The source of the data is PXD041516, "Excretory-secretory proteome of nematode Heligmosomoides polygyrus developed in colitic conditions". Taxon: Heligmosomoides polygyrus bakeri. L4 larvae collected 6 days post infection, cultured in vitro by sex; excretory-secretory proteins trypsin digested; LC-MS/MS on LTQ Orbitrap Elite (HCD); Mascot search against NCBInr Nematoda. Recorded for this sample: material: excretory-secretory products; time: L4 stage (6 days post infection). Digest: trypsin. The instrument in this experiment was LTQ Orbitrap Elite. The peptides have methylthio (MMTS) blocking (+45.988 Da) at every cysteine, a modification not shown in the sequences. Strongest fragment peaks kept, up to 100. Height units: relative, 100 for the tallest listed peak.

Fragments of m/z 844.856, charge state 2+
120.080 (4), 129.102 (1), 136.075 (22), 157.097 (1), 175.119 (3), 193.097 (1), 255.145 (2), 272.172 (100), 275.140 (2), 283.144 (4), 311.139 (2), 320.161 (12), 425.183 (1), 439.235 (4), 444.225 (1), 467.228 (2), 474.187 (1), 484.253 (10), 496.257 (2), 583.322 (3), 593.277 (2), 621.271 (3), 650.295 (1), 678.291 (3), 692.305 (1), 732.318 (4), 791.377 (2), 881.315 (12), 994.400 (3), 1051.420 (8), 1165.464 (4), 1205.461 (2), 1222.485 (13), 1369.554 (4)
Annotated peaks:
175.119,y(1)
272.172,y(2)
484.253,y(4)
583.322,y(5)
732.318,y(6)
881.315,y(7)
994.400,y(8)
1051.420,y(9)
1165.464,y(10)
1222.485,y(11)
1369.554,y(12)
157.097,b(2)
320.161,b(3)
467.228,b(4)
1205.461,b(11)
255.145,y(2)-NH3
621.271,b(6)-NH3
678.291,b(7)-NH3
791.377,b(8)-NH3
129.102,a(2)
439.235,a(4)
283.144,internal YF-CO
311.139,internal YF
425.183,internal GYFG
120.080,Imm-F
136.075,Imm-Y
Peptide call: VGYFGNGLCCVPDPR [high]
Elemental formula: C72H109N19O20S4
Calculated monoisotopic mass: 1687.6979 Da
Matched intensity: 96%
Bonds covered: 12 of 14
Residues the ladder does not order: V1-G2, P12-D13